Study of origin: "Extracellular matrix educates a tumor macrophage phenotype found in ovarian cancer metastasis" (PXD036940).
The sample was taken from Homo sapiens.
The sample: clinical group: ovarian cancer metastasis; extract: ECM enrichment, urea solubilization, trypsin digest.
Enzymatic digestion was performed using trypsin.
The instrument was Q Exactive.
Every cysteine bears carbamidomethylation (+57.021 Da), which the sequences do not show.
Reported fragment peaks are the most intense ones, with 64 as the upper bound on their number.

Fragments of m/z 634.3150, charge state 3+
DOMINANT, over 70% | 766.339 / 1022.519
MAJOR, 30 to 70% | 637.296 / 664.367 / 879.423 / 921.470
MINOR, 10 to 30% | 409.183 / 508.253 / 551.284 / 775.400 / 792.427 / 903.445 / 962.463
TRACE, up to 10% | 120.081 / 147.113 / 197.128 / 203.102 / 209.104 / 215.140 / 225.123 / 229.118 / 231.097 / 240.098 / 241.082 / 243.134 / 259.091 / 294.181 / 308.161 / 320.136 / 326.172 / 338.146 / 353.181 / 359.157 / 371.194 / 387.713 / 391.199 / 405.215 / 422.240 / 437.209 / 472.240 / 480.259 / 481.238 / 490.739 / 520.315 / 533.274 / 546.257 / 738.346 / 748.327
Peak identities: 147.11 = y1 | 294.18 = y2 | 422.24 = y3 | 551.28 = y4 | 664.37 = y5 | 792.43 = y6 | 921.47 = y7 | 1022.52 = y8 | 209.10 = b2 | 338.15 = b3 | 409.18 = b4 | 508.25 = b5 | 637.30 = b6 | 766.34 = b7 | 879.42 = b8 | 490.74 = b9++ | 405.22 = y3-NH3 | 533.27 = y4-H2O | 775.40 = y6-NH3 | 387.71 = y6-H2O++ | 320.14 = b3-H2O | 748.33 = b7-H2O | 962.46 = b9-H2O | 546.26 = b10-H2O++ | 480.26 = a5 | 738.35 = a7 | 197.13 = int LT-H2O | 203.10 = int TE-CO | 215.14 = int LT | 225.12 = int EL-H2O | 229.12 = int VE | 231.10 = int TE | 241.08 = int EE-H2O | 243.13 = int EL | 259.09 = int EE | 353.18 = int EQL-H2O | 359.16 = int TEQ | 371.19 = int EQL | 472.24 = int LTEQ | 120.08 = imm F
Possible sequences:
#1 HAQ[Deamidated]AVEELTEQLEQFK 99%
Modifications: deamidation on Q3 | Molecular formula: C83H129N21O30 | Precursor mass error: +0.9 ppm | Cleavages seen: 14 of 15 | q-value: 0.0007 | From protein: Myosin-11 (MYH11, P35749) | Protein positions: 1201-1216 | Observed mass: 1899.923 Da